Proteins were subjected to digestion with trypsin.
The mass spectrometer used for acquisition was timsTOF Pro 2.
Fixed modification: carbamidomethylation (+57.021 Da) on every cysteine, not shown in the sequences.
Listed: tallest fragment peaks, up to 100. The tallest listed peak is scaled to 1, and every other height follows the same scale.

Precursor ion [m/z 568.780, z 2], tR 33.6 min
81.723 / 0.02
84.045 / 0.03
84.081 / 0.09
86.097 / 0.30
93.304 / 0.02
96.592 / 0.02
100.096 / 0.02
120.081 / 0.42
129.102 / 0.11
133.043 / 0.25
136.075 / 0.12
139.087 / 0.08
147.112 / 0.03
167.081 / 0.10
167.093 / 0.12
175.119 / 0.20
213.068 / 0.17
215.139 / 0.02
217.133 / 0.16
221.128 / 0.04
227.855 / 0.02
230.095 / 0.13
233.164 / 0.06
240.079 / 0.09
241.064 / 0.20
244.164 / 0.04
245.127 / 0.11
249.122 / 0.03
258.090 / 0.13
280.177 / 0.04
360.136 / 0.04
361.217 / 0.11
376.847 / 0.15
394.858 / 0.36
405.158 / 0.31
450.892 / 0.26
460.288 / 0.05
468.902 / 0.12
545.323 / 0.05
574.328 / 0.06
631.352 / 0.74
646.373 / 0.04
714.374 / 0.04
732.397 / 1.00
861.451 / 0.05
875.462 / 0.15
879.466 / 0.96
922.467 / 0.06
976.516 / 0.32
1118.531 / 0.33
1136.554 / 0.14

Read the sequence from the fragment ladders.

In neutral form, the 2+ precursor at m/z 568.780 has a mass of 1135.545 Da.

y series, read from the C-terminus, beginning at water plus a proton (19.018):
y1 175.119: +156.101 = R
y 361.217: +186.098 = a gap that may be W, or S + V (this step gives no order)
y 460.288: +99.071 = V
y 574.328: +114.040 = N
y 631.352: +57.024 = G
y 732.397: +101.045 = T
y 879.466: +147.069 = F
y 976.516: +97.050 = P
Remaining mass between the last y ion and MH+: 160.04 = C(+57.02)

The b series is read from the N-terminus and starts from a proton (1.007):
b2 258.090: +257.083 = a gap that may be C(+57.02) + P, or E + Q (this step gives no order)
b3 405.158: +147.068 = F

That gives CPFTGNV<gap 186.098>R; these steps do not settle the rest.

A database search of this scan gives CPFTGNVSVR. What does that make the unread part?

186.098: SV, 186.100 by calculation
The peptide's calculated mass is 1135.544 Da.

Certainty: 0.99
Marked peaks: 732.397 = y7, 879.466 = y8, 631.352 = y6, 120.081 = Imm-F, 976.516 = y9, 405.158 = b3, 133.043 = a1, 175.119 = y1, 217.133 = PF-CO internal, 1136.554 = parent, 258.090 = b2, 230.095 = a2, 361.217 = y3, 245.127 = PF internal, 240.079 = b2-H2O, 574.328 = y5, 460.288 = y4, 861.451 = y8-H2O, 221.128 = FT-CO internal, 249.122 = FT internal